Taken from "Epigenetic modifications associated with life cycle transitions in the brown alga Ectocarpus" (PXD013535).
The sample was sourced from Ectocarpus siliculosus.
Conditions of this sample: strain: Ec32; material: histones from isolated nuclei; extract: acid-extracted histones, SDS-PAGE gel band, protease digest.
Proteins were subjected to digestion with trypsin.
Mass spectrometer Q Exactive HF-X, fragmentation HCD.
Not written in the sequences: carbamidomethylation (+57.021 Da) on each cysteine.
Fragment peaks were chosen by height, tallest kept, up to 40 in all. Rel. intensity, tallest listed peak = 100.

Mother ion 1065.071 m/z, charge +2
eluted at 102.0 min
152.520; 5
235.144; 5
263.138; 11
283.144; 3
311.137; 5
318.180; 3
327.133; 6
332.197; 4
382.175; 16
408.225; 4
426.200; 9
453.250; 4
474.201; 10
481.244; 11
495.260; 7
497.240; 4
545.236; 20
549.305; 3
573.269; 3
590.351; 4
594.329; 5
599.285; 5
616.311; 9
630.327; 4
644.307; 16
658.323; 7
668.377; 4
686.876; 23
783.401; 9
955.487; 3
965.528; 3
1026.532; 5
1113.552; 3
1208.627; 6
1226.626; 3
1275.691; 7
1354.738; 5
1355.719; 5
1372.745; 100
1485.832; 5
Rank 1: VYYFAIPPNVFLDTAASIK 90%
PTMs: none; Formula: C104H153N21O27; Calculated mass: 2128.1245 Da; Explained intensity: 78%; Bonds covered: 8 of 18; Organism: Ectocarpus siliculosus; Measured neutral mass: 2128.127 Da
Peak identities: 235.14 a2 | 263.14 b2 | 283.14 internal YF-28 | 311.14 internal YF | 327.13 internal YY | 332.20 internal FAI | 382.18 internal YFA | 408.23 internal PPNV | 426.20 b3 | 474.20 internal YYF | 495.26 internal YFAI | 545.24 internal YYFA | 573.27 b4 | 590.35 y6 | 616.31 a5 | 644.31 b5 | 668.38 internal PPNVFL | 686.88 y13^2+ | 965.53 y9 | 1275.69 y12 | 1354.74 y13-18 | 1355.72 y13-17 | 1372.75 y13 | 1485.83 y14